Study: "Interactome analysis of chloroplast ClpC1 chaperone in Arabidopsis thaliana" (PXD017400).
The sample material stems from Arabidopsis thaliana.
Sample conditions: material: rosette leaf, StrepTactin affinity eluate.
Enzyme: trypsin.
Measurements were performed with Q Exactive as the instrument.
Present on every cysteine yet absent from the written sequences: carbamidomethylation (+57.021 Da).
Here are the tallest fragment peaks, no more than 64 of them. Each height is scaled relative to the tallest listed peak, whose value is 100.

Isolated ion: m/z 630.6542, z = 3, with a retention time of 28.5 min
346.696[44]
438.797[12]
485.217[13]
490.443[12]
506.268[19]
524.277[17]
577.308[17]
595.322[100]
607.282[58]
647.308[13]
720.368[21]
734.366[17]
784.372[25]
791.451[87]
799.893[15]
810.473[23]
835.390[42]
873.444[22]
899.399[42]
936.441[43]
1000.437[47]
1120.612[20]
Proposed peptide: VHTSVAPVVTDLGEM(ox)YR (0.99)
PTMs: oxidation on M15 | Formula: C82H132N22O27S | Monoisotopic mass: 1888.9353 Da | Explained intensity: 75% | Bond coverage: 8 of 16 | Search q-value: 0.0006 | Order not shown by the fragments: V1-V5, L12-E14, M15-R17
Fragment ions:
346.696,b7++
485.217,y3+
506.268,b5-H2O+
524.277,b5+
577.308,b6-H2O+
595.322,b6+
607.282,y5-CH4SO+
720.368,y6-CH4SO+
784.372,y6+
791.451,b8+
899.399,y7+
936.441,y8-CH4SO+
1000.437,y8+